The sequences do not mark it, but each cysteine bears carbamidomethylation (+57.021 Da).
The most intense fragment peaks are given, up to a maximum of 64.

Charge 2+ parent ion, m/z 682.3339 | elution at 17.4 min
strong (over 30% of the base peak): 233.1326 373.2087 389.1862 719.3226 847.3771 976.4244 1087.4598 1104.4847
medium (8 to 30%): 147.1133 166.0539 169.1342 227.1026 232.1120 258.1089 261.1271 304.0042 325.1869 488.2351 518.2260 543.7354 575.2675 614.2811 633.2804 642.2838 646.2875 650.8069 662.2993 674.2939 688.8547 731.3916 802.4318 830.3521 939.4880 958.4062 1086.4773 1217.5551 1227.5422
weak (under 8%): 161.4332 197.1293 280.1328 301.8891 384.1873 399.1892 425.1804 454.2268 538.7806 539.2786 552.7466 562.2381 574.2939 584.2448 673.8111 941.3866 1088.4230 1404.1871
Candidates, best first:
  SEAHHAPEASLSK [90%]
PTMs: none
Elemental formula: C57H90N18O21
Calculated mass: 1362.6528 Da
Matched intensity: 11%
Backbone bonds with an ion: 6 of 12
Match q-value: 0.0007
From protein: Complement factor I (CFI, A0A3Q1MIF4)
Location: 34-46
Residues whose order the peaks leave open: S1-E2, P7-S12
Interpreted peaks: y1 at 147.1133, y7 at 731.3916, y8 at 802.4318, y9 at 939.4880, y10^2 at 538.7806, y11^2 at 574.2939, b4 at 425.1804, b5 at 562.2381, b6 at 633.2804, b12 at 1217.5551, parent-17^2 at 673.8111, y10^2+i at 539.2786
Likely co-fragmented peptide: M[+15.9949]LQEQGSSDPEK/2 at m/z 682.80, with b2 at 261.1271, y3 at 373.2087, b3 at 389.1862, y4 at 488.2351, b4 at 518.2260, y5 at 575.2675, b5 at 646.2875, y6 at 662.2993, y7 at 719.3226, y8 at 847.3771, y9 at 976.4244, y10 at 1104.4847

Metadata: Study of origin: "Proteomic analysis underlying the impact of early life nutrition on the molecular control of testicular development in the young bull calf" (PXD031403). Organism: Bos taurus. Recorded for this sample: material: testes parenchyma. The peptides come from proteins digested with trypsin. Instrument: Q Exactive, HCD.